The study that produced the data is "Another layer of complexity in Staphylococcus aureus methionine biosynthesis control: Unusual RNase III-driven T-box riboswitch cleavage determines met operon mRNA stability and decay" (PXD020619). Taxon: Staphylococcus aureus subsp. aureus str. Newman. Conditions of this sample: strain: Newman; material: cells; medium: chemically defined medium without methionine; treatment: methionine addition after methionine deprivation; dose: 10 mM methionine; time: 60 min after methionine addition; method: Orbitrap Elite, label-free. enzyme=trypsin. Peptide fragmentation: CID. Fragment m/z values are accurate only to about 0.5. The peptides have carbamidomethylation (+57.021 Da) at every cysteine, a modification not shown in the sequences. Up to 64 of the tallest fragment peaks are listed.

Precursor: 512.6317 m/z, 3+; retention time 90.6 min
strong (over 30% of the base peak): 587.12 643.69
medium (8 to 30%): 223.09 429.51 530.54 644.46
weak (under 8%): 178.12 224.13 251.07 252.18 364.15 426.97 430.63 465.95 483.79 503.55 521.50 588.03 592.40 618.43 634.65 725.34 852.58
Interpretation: SYILEAIKDSLKR
Probability correct: 99%
Alternative assignments: none found
Modified residues: none; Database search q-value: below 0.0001; Protein: S1 RNA binding domain protein (NWMN_1969, A0A0H3KHW5); Residues: 261-273; Precursor neutral mass: 1534.873 Da
Fragment assignments: a(2)+ = 223.09, b(2)+ = 251.07, b(3)+ = 364.15, y(11)+++ = 429.51, y(8)++ = 465.95, y(12)+++ = 483.79, y(9)-H2O++ = 521.50, y(9)++ = 530.54, y(10)++ = 587.12, y(5)+ = 618.43, y(11)-H2O++ = 634.65, y(11)++ = 643.69, y(12)++ = 725.34